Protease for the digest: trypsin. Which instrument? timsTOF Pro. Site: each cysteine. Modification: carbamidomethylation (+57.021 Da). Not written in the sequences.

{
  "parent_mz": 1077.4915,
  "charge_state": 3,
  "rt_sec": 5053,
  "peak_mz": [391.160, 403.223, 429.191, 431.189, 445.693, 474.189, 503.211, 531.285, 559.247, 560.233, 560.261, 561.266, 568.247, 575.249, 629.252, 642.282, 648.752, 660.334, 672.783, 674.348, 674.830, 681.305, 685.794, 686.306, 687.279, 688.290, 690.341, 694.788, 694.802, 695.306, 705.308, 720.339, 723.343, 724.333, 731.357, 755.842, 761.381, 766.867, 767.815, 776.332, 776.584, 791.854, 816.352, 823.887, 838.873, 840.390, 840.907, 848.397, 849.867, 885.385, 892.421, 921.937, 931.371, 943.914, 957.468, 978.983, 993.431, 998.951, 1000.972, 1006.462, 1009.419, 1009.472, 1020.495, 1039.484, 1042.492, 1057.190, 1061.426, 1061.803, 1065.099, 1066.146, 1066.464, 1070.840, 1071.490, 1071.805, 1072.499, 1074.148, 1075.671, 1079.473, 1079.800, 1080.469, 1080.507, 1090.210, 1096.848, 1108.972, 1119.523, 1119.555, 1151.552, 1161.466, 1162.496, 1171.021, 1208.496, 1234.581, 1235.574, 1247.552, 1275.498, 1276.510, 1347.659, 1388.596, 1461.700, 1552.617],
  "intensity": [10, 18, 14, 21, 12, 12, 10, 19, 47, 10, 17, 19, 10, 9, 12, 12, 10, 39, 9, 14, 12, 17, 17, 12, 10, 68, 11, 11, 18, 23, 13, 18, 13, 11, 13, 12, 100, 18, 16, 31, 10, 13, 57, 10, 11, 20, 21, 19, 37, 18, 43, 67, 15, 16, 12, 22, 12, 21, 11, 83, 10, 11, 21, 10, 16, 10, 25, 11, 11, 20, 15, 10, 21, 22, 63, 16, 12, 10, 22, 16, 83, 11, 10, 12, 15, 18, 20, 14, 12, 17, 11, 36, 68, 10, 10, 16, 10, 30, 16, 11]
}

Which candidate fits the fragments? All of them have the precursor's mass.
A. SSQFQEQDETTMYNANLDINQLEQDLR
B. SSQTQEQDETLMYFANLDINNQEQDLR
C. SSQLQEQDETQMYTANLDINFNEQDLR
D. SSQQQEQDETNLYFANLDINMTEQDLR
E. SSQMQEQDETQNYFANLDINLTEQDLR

Option D: SSQQQEQDETNLYFANLDINMTEQDLR.

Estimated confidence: 0.99
Matched peaks:
403.223,y3
531.285,y4
660.334,y5
761.381,y6
892.421,y7
1006.462,y8
1119.555,y9
1234.581,y10
1347.659,y11
1461.700,y12
731.357,y12++
766.867,y13++
840.390,y14++
921.937,y15++
431.189,b4
559.247,b5
688.290,b6
816.352,b7
931.371,b8
1161.466,b10
1275.498,b11
1388.596,b12
1071.490,p-H2O+++
1071.805,p-NH3+++